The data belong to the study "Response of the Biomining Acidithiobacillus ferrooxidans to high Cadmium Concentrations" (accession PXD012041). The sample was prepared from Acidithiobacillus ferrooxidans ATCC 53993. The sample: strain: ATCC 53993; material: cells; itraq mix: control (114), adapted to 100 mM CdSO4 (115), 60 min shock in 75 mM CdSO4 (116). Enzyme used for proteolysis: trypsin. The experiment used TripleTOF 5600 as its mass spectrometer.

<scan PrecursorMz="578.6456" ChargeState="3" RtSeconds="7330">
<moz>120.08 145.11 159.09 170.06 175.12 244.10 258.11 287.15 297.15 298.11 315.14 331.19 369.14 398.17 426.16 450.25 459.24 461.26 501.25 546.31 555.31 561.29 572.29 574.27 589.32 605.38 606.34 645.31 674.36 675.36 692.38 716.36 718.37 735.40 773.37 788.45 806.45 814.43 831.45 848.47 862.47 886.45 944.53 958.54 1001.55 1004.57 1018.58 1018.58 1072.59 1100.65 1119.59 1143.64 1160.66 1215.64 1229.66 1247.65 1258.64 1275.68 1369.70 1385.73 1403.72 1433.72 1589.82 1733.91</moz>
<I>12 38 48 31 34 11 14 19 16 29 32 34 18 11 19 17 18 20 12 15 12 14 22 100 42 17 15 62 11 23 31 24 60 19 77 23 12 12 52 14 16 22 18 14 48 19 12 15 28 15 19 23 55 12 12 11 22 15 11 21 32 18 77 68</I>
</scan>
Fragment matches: 175.12: y1 +R, 606.34: y4 +QFR, 735.40: y5 +E, 848.47: y6 +L, 1018.58: y8 +GL, 1160.66: y10 +AA, 1275.68: y11 +D, 331.19: b1 +[+144.1021]-W, 459.24: b2 +Q, 574.27: b3 +D, 645.31: b4 +A, 716.36: b5 +A, 773.37: b6 +G, 886.45: b7 +L, 1403.72: b11, 461.26: y3-NH3, 589.32: y4-NH3, 718.37: y5-NH3, 831.45: y6-NH3, 944.53: y7-NH3, 1001.55: y8-NH3, 1072.59: y9-NH3, 1143.64: y10-NH3, 1258.64: y11-NH3, 1385.73: y12-H2O, 1733.91: precursor, 258.11: EQ internal, 120.08: F immonium, 159.09: W immonium, 145.11: cleaved tag
Candidates:
1. [+144.1021]-WQDAAGLLEQFRR, probability 99%
PTMs: an iTRAQ 4-plex tag on the N-terminus
Theoretical neutral mass: 1732.9131 Da
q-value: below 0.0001
Protein's organism: Acidithiobacillus ferrooxidans